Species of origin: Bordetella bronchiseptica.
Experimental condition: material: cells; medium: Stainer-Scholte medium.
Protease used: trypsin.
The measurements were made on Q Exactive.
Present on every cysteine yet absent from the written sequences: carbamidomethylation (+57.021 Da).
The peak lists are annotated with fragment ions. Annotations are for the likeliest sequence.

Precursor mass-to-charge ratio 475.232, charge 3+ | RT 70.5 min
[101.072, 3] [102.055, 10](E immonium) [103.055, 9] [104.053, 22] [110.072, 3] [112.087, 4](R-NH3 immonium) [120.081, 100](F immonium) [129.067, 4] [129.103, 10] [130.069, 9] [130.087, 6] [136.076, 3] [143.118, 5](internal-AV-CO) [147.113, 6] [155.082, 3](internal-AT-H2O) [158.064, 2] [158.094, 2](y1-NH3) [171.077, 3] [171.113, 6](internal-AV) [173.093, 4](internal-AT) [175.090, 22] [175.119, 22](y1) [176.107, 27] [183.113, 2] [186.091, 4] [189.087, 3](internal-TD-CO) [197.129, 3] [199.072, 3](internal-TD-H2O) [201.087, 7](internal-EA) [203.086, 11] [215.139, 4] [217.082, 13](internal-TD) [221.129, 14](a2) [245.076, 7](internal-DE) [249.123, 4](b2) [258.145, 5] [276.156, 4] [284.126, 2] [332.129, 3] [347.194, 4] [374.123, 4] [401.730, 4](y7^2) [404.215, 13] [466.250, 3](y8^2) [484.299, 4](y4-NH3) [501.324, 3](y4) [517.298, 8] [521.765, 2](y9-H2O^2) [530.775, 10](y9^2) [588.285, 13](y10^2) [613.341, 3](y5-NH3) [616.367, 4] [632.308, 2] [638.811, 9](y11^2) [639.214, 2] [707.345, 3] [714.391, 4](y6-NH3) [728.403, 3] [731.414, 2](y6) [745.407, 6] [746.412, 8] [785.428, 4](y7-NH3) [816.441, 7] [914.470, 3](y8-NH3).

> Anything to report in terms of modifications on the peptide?
No, none.

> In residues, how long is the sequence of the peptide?
12 residues long.

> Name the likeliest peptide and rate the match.
FTDEEATEAVRR
Conf.: 99%
Probable co-eluting peptide: MAEVLGAEK/2 at m/z 474.25, with 147.113 y1; 203.086 b2; 276.156 y2; 332.129 b3; 347.194 y3; 404.215 y4; 517.298 y5; 616.367 y6; 745.407 y7; 816.441 y8